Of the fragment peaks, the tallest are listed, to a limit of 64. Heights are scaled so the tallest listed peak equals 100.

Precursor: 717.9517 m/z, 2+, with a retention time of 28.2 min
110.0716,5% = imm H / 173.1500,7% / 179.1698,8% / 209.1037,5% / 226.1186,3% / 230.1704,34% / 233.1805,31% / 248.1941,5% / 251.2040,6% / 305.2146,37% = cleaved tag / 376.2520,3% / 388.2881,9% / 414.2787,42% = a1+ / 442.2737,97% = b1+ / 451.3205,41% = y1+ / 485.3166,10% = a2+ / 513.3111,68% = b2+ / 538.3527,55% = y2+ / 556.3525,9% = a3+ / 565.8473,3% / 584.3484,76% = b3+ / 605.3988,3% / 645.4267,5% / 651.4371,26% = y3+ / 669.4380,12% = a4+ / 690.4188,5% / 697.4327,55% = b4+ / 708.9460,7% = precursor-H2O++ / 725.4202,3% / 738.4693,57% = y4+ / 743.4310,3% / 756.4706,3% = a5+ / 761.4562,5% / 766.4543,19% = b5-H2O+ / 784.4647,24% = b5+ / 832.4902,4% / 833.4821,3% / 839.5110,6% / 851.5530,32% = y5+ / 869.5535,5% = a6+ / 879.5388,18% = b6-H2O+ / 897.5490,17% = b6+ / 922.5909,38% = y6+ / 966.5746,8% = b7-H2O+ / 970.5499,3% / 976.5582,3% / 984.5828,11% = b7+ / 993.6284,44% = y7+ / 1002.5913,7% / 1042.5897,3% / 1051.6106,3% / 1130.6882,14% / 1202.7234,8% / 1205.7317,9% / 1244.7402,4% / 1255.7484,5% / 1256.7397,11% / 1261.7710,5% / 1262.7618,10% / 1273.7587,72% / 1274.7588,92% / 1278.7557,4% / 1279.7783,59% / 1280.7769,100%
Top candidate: (tmtpro)-HAALSLSK(tmtpro)
Conf.: very strong
PTMs: a TMTpro tag on the N-terminus and a TMTpro tag on K8 | Chemical formula: C52[13C]14H113N13[15N]4O17 | Calculated monoisotopic mass: 1433.8851 Da | Precursor error: +2.6 ppm | Matched intensity: 59% | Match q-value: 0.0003 | Protein match: Integrin-linked kinase-associated serine/threonine phosphatase 2C (ILKAP, Q9H0C8) | Location: 251-258 | Residues whose order the peaks leave open: none

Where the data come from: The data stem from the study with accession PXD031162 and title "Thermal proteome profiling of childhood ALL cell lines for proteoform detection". The origin of the sample is Homo sapiens. Sample details: material: cells; health: childhood B cell precursor acute lymphoblastic leukemia; extract: soluble protein after heat treatment; fraction: 57. The proteins underwent trypsin digestion. Run on Q Exactive HF, fragmented with HCD.